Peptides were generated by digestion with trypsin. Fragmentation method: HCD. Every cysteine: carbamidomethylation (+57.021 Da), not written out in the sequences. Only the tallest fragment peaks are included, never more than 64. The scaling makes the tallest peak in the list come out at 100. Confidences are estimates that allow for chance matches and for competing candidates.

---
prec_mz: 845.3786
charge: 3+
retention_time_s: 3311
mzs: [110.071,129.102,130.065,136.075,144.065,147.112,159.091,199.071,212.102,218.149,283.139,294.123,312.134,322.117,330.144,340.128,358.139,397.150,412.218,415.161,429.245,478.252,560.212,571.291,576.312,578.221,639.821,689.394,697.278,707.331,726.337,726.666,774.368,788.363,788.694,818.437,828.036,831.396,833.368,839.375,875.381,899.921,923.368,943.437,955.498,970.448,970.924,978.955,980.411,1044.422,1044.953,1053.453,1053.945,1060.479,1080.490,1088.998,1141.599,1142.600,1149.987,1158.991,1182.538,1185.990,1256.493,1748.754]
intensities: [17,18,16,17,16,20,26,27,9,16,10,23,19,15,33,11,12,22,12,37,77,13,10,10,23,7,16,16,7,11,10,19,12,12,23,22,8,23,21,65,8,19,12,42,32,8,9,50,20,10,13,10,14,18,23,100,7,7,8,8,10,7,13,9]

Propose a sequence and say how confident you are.
[Acetyl]-EWGYASHNGPDHWHELFPNAK - very high

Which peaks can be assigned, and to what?
immonium H (110.071), y(1)-H2O (129.102), immonium Y (136.075), a(1) (144.065), y(1) (147.112), immonium W (159.091), internal PN (212.102), y(2) (218.149), internal PNA (283.139), a(2) (330.144), b(2)-H2O (340.128), b(2) (358.139), b(3)-H2O (397.150), y(4)-NH3 (412.218), b(3) (415.161), y(4) (429.245), y(8)^2 (478.252), b(4)-H2O (560.212), y(9)^2 (571.291), y(5) (576.312), b(4) (578.221), y(10)^2 (639.821), y(6) (689.394), b(12)^2 (697.278), y(18)^3 (707.331), y(19)^3 (726.337), y(19)^3+i (726.666), y(13)^2 (774.368), y(20)^3 (788.363), y(20)^3+i (788.694), y(7) (818.437), y(14)^2 (831.396), prec-H2O^3 (839.375), y(15)^2 (899.921), b(15)^2 (923.368), y(16)^2 (943.437), y(8) (955.498), y(17)-NH3^2 (970.448), y(17)^2 (978.955), b(9) (1044.422), b(17)^2 (1053.453), b(17)^2+i (1053.945), y(18)^2 (1060.479), y(19)-NH3^2 (1080.490), y(19)^2 (1088.998), b(19)-H2O^2 (1149.987), b(19)^2 (1158.991), b(20)-NH3^2 (1185.990), b(11) (1256.493)